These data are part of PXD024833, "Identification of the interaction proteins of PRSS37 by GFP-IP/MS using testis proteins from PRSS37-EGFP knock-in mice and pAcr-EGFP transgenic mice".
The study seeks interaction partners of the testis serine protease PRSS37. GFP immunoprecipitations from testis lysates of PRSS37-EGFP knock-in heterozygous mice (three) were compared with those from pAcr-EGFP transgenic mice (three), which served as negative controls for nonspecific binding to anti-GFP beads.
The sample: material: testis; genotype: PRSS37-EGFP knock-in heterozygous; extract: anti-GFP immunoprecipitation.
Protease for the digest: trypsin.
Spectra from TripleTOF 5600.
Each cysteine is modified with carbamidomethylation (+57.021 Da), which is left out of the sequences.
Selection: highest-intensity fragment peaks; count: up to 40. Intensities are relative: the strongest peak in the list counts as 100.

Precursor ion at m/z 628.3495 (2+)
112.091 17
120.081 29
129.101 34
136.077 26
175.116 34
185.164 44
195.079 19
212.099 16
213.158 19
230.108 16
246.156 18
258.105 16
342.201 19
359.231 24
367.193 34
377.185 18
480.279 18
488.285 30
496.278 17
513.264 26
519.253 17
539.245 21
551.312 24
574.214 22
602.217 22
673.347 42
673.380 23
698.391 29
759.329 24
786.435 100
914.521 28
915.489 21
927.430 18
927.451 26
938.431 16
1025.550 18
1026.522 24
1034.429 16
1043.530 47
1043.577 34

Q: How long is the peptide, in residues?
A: 11 residues long.

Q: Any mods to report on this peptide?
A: No, there is none to report.

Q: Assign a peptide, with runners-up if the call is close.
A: {"VIQELNAEIAR": 0.99}

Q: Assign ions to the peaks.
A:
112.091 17 n/a
120.081 29 n/a
129.101 34 n/a
136.077 26 n/a
175.116 34 y1
185.164 44 a2
195.079 19 n/a
212.099 16 n/a
213.158 19 b2
230.108 16 n/a
246.156 18 y2
258.105 16 n/a
342.201 19 n/a
359.231 24 y3
367.193 34 n/a
377.185 18 n/a
480.279 18 n/a
488.285 30 y4
496.278 17 n/a
513.264 26 y9-H2O^2
519.253 17 n/a
539.245 21 n/a
551.312 24 n/a
574.214 22 n/a
602.217 22 n/a
673.347 42 y6
673.380 23 n/a
698.391 29 n/a
759.329 24 n/a
786.435 100 y7
914.521 28 n/a
915.489 21 y8
927.430 18 n/a
927.451 26 n/a
938.431 16 n/a
1025.550 18 y9-H2O
1026.522 24 y9-NH3
1034.429 16 n/a
1043.530 47 y9
1043.577 34 n/a

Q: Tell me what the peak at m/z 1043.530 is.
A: That peak, m/z 1043.530, is y9: the last 9 residues (QELNAEIAR), charge 1+.